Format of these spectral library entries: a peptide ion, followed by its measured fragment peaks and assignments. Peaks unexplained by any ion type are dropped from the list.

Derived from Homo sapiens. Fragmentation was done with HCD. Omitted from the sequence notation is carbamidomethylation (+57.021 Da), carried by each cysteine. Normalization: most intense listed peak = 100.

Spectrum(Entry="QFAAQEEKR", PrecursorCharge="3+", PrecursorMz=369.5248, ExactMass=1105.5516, mass_to_charge=[689.358, 561.299, 432.257, 416.219, 400.197, 380.701, 363.521, 345.183, 336.670, 336.178, 303.214, 175.119, 143.082, 120.081, 115.087, 102.055, 101.071, 84.081, 84.045], rel_int=[17, 28, 16, 66, 11, 50, 67, 17, 23, 15, 20, 31, 16, 100, 16, 18, 29, 15, 41], assignment=["y5", "y4", "y3", "y7^2+", "b4-H2O", "y6^2+", "precursor-H2O^3+", "y5^2+", "y5-NH3^2+", "y5-H2O^2+", "y2", "y1", "int. AA", "imm F", "int. AA-CO", "imm E", "a1", "imm K-NH3", "imm E-H2O"])
Certainty: near certain

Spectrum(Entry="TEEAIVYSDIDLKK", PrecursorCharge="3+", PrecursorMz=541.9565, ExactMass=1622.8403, mass_to_charge=[1080.593, 981.525, 818.461, 731.429, 616.403, 544.261, 526.250, 516.267, 503.318, 491.265, 431.177, 413.167, 388.291, 360.140, 344.145, 330.130, 314.171, 275.208, 242.186, 231.097, 229.118, 213.087, 203.103, 201.123, 201.087, 185.128, 173.092, 157.133, 147.113, 136.076, 129.102], rel_int=[39, 75, 69, 26, 27, 25, 16, 14, 23, 10, 65, 16, 26, 25, 11, 13, 24, 20, 11, 61, 9, 9, 88, 15, 40, 12, 12, 15, 12, 100, 51], assignment=["y9", "y8", "y7", "y6", "y5", "b5", "b5-H2O", "a5", "y4", "y8^2+", "b4", "b4-H2O", "y3", "b3", "int. DID", "int. EEA", "int. EAI", "y2", "int. LK", "b2", "int. DI", "b2-H2O", "a2", "int. DI-CO", "int. EA", "int. AI", "int. EA-CO", "int. AI-CO", "y1", "imm Y", "y1-H2O"])
Certainty: near certain

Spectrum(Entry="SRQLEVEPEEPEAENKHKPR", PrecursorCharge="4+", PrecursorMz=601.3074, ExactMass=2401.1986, mass_to_charge=[1205.638, 979.542, 908.506, 842.436, 836.407, 814.442, 780.891, 779.463, 732.365, 723.860, 723.359, 713.393, 685.401, 667.844, 665.420, 658.838, 614.325, 603.322, 594.809, 586.331, 554.796, 537.325, 520.930, 490.275, 485.282, 402.550, 400.266, 372.200, 356.145, 338.134, 307.666, 272.172, 269.166, 259.092, 229.118, 227.103, 199.108, 175.119], rel_int=[27, 13, 8, 66, 6, 25, 48, 12, 13, 8, 7, 53, 13, 21, 7, 26, 100, 97, 7, 11, 10, 27, 25, 16, 17, 10, 22, 8, 34, 11, 7, 34, 6, 6, 7, 49, 28, 9], assignment=["y10", "y8", "y7", "b7", "y14-H2O^2+", "a7", "y13^2+", "y6", "y12^2+", "y12-H2O^2+ 13C", "y12-H2O^2+", "b6", "a6", "y11^2+", "y5", "y11-H2O^2+", "b5", "y10^2+", "y10-NH3^2+", "a5", "y9^2+", "y4", "y13^3+", "y8^2+", "b4", "y10^3+", "y3", "b3", "int. EPE", "int. EPE-H2O", "b5^2+", "y2", "y4^2+", "int. EE", "int. EV", "int. EP", "int. EP-CO", "y1"])
Certainty: near certain

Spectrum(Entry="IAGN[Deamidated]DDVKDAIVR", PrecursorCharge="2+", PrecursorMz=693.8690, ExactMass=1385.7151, mass_to_charge=[1202.609, 1145.588, 1030.565, 915.530, 800.504, 701.434, 637.327, 601.808, 592.805, 515.784, 458.314, 403.112, 400.754, 359.122, 346.089, 288.084, 274.190, 257.163, 242.151, 231.062, 185.129, 175.120, 157.134], rel_int=[48, 28, 29, 45, 76, 98, 65, 100, 6, 73, 98, 22, 20, 6, 16, 20, 15, 15, 8, 5, 32, 49, 37], assignment=["y11", "y10", "y9", "y8", "y7", "y6", "y12^2+", "y11^2+", "y11-H2O^2+", "y9^2+", "y4", "int. GN[Deamidated]DD", "y7^2+", "int. AGN[Deamidated]D", "int. N[Deamidated]DD", "int. GN[Deamidated]D", "y2", "y2-NH3", "b3", "int. N[Deamidated]D", "b2", "y1", "a2"])
Certainty: near certain